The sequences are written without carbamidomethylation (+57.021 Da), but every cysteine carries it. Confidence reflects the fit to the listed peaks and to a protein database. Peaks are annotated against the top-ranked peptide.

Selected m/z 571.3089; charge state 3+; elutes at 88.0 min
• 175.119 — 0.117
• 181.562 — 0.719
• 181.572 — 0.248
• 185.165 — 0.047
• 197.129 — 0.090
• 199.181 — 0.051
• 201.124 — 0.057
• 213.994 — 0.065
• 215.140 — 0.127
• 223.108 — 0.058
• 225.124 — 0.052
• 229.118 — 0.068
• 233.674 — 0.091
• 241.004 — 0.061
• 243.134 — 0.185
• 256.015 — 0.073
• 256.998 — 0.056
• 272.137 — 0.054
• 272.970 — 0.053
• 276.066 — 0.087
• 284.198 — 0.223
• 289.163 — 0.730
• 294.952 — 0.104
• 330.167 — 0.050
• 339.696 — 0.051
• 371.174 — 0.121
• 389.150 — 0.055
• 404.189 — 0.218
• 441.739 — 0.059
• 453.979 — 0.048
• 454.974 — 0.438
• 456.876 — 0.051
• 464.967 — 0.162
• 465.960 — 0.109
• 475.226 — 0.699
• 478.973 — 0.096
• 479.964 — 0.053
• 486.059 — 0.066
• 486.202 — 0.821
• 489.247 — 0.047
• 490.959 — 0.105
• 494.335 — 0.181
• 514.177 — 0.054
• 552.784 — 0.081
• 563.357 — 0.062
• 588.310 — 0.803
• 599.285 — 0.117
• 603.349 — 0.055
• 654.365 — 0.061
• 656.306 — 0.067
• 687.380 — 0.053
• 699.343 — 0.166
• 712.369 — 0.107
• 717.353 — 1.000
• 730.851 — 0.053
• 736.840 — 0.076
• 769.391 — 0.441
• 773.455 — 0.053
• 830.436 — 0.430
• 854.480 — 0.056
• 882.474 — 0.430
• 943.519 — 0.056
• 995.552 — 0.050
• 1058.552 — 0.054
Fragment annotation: y1+ (175.12); y2+ (289.16); y3+ (404.19); y4+ (475.23); y5+ (588.31); y6+ (717.35); y7+ (830.44); y8+ (943.52); y9+ (1058.55); b2+ (284.20); b4+ (494.34); b5+ (654.37); b6+ (769.39); b7+ (882.47); b7++ (441.74); b8+ (995.55); y2-NH3+ (272.14); y6-H2O+ (699.34); a7+ (854.48); int DL-CO (201.12); int LE-CO (215.14); int LE-H2O (225.12); int DL (229.12); int LE (243.13); int CD (276.07); int PLC (371.17); int LCD (389.15); int PLCD (486.20); int PLCDL (599.29); int PLCDLL (712.37)
Peptide call: IK[+42.0106]PLCDLLEIADNR (prob. 90%) / [+42.0106]-IKPLCDLLEIADNR (prob. 5%)
Chemical formula: C74H126N20O24S
Intensity explained: 68%
Bond coverage: 11 of 13
Neutral mass: 1710.905 Da
Cleavage: one end was not made by the enzyme
Residues whose order the peaks leave open: I1-K2, P3-L4

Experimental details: The sample originates from Saccharomyces cerevisiae. Sample conditions: material: cells; medium: medium lacking leucine and uracil. Protein cleavage by trypsin. The instrument was Orbitrap Eclipse, and the fragmentation method was HCD.